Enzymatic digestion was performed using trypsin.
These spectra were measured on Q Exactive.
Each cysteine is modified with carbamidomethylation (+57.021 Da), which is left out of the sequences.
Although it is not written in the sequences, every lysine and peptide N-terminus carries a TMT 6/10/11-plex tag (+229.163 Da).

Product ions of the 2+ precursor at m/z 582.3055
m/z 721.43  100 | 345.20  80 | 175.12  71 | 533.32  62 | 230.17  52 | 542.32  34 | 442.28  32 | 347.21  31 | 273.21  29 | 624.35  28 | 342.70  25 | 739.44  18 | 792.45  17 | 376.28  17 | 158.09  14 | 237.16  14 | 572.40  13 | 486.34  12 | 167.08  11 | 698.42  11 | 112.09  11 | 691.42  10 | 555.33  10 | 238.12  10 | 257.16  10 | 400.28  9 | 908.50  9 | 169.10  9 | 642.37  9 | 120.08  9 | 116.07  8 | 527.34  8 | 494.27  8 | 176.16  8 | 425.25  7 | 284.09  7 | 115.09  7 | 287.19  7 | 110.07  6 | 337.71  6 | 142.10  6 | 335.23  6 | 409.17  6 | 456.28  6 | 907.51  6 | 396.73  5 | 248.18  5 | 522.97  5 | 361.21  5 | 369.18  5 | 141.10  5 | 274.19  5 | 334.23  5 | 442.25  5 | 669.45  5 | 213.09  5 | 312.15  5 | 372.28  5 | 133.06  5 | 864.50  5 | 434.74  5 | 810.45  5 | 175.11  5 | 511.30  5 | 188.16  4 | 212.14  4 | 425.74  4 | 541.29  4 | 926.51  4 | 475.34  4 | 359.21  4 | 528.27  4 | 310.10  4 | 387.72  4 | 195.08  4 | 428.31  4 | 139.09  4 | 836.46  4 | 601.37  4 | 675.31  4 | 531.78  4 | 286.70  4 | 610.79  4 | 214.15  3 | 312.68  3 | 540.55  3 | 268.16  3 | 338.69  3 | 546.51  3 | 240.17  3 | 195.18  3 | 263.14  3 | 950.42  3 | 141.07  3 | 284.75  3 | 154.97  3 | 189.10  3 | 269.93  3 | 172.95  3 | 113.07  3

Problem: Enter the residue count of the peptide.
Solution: Its length is 8 residues.

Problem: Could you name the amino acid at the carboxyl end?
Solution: Arginine, i.e. R.

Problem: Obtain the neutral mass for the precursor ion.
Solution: Taking the proton mass 1.00728 off the m/z and then multiplying by 2 gives 1162.596 Da.

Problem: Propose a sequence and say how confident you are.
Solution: DPLS[Phospho]PAVR [0.99]

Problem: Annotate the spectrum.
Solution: 112.09 R-NH3 immonium; 141.10 int(PA-CO); 158.09 y1-NH3; 169.10 int(PA); 175.12 y1; 230.17 cleaved tag; 257.16 y2-NH3; 268.16 int(PAV); 274.19 y2; 345.20 b1; 425.25 y4-NH3; 442.25 b2; 442.28 y4; 511.30 y5-H3PO4; 527.34 a3; 533.32 precursor-H3PO4^2+; 555.33 b3; 624.35 b4-H3PO4; 721.43 y7-H3PO4; 792.45 b6-H3PO4

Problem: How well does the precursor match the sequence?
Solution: Referenced to the computed m/z of 582.3048, the error is +1.2 ppm.